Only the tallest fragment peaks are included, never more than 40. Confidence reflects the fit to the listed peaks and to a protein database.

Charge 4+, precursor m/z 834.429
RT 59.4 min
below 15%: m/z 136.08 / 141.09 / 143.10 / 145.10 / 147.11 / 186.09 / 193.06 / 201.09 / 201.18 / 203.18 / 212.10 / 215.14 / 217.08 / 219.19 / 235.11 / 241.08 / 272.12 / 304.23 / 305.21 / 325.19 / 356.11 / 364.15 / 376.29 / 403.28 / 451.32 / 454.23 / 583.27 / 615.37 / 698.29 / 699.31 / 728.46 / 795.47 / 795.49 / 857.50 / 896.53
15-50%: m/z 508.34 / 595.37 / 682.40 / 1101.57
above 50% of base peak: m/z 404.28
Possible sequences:
1. [+304.2054]-VPNLEEDFGQEAAEYLSELTLSSGK[+304.2054] - fairly high, 90%
Chemical formula: C133[13C]14H232N34[15N]2O51 | Backbone bonds with an ion: 10 of 24 | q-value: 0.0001 | Precursor neutral mass: 3333.687 Da
Ion assignments:
imm Y: 136.08
internal-GQ: 186.09
internal-EA: 201.09
internal-PN: 212.10
internal-LT: 215.14
internal-SE: 217.08
internal-EAA: 272.12
cleaved tag: 305.21
internal-PNL: 325.19
internal-AEY: 364.15
a1: 376.29
b1: 404.28
y1: 451.32
internal-PNLE: 454.23
y2: 508.34
internal-PNLEE: 583.27
y3: 595.37
b3: 615.37
y4: 682.40
internal-PNLEED: 698.29
b4: 728.46
b5: 857.50
y6: 896.53
b7: 1101.57

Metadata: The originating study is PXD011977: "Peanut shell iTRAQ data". Sample origin: Arachis hypogaea. The sample: run type: fraction series; material: shell; extract: high-pH reversed-phase peptide fraction; itraq channels: mixed treatment conditions. Enzyme used for proteolysis: trypsin. MS used: TripleTOF 5600.